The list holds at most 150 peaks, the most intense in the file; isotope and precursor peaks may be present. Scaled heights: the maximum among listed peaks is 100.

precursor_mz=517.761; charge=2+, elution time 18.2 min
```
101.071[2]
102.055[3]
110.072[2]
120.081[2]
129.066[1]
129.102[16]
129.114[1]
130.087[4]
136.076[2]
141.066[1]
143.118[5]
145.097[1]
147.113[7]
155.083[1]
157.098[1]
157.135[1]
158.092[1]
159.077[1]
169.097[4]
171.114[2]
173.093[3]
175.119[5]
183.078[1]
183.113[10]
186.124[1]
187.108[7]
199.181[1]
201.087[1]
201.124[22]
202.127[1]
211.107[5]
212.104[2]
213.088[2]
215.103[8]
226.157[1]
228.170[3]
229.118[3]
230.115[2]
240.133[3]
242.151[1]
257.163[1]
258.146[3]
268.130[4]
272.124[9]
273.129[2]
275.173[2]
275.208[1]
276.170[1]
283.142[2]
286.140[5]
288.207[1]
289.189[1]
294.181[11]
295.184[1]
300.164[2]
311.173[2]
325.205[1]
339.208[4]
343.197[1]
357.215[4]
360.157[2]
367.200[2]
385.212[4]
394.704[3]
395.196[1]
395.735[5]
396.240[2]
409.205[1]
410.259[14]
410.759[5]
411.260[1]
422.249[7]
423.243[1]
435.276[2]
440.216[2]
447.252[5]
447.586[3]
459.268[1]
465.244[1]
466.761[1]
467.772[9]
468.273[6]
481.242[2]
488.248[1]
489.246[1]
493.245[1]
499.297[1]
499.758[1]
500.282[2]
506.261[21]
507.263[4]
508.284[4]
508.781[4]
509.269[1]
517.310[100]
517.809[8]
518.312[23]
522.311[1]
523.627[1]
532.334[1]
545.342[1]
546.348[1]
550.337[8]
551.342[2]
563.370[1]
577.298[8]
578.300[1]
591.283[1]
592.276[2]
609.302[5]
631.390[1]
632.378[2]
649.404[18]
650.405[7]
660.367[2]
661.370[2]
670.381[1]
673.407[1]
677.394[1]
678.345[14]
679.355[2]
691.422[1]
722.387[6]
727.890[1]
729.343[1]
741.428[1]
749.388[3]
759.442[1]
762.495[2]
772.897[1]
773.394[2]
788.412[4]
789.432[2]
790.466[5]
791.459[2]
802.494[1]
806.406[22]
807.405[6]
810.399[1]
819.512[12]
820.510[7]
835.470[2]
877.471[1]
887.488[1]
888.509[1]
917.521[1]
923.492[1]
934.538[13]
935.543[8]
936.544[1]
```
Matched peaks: 147.113 is y1 +K | 294.181 is y2 +F | 409.205 is y3 +D | 506.261 is y4 +P | 577.298 is y5 +A | 678.345 is y6 +T | 749.388 is y7 +A | 806.406 is y8 +G | 229.118 is b2 +EV | 286.140 is b3 +G | 129.102 is y1-H2O | 130.087 is y1-NH3 | 276.170 is y2-H2O | 488.248 is y4-H2O | 394.704 is y8-H2O²⁺ | 395.196 is y8-NH3²⁺ | 211.107 is b2-H2O | 268.130 is b3-H2O | 440.216 is b5-H2O | 102.055 is a1 | 201.124 is a2 | 258.146 is a3 | 212.104 is int GAT-H2O | 230.115 is int GAT | 360.157 is int PDF | 120.081 is Imm-F | 202.127 is a2 isotope | 295.184 is y2 isotope | 507.263 is y4 isotope | 578.300 is y5 isotope | 679.355 is y6 isotope | 807.405 is y8 isotope
Suggested sequence: EVGATAPDFK, probability 0.99
PTMs: none | Backbone bonds with an ion: 8 of 9 | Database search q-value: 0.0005 | From protein: Thiol peroxidase (tpx, F0RDA7) | Protein's organism: Cellulophaga lytica | Observed mass: 1033.507 Da | Specificity: one end was not made by the enzyme

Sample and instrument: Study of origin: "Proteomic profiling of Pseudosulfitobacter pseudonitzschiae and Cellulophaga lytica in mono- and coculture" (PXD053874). Species listed for the study: Cellulophaga lytica and Pseudosulfitobacter pseudonitzschiae. Sample conditions: material: cells from agar colonies; medium: RMAR agar (1.2% agar). The digesting enzyme was trypsin. Instrument used: Orbitrap Exploris 480. Fragmentation used: HCD.